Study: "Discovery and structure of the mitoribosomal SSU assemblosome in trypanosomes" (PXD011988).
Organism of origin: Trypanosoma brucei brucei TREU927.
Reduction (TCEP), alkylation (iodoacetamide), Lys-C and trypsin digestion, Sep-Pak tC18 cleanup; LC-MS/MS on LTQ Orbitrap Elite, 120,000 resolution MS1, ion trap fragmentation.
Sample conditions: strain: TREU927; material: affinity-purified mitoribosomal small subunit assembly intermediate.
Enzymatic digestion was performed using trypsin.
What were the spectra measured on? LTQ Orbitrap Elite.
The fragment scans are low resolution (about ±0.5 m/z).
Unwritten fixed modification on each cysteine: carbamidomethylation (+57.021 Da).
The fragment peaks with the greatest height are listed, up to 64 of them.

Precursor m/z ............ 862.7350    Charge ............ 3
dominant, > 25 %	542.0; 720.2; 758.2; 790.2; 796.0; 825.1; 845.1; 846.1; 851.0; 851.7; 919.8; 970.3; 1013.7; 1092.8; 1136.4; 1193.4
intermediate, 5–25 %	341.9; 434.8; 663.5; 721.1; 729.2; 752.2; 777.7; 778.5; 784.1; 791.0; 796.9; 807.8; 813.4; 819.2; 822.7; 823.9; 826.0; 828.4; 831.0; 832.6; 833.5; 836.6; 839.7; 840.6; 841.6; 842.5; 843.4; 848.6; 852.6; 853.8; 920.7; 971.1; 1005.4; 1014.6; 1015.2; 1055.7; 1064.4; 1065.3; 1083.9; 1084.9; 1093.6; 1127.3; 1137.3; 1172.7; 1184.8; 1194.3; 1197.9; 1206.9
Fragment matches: 341.9 = y5++; 434.8 = y7++ or b9-H2O++; 542.0 = y9++; 663.5 = y11++; 720.2 = y12++; 777.7 = y13++; 796.0 = y21+++; 825.1 = y22+++; 851.0 = y14++; 919.8 = y15++; 970.3 = y16++; 1013.7 = y17++; 1064.4 = y18++ or y9-H2O; 1092.8 = y19++; 1136.4 = y20++; 1193.4 = y21++; 1206.9 = b22++
Putative peptide: NSNSGTSTHFDIQDVDADRLTHR - confident
Formula: C105H164N36O41 | Matched intensity: 46% | Cleavages seen: 14 of 22 | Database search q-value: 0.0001 | Taxon: Trypanosoma brucei | Precursor neutral mass: 2585.183 Da | Order taken from the database: G5-T6, Q13-D14, V15-D18, R19-H22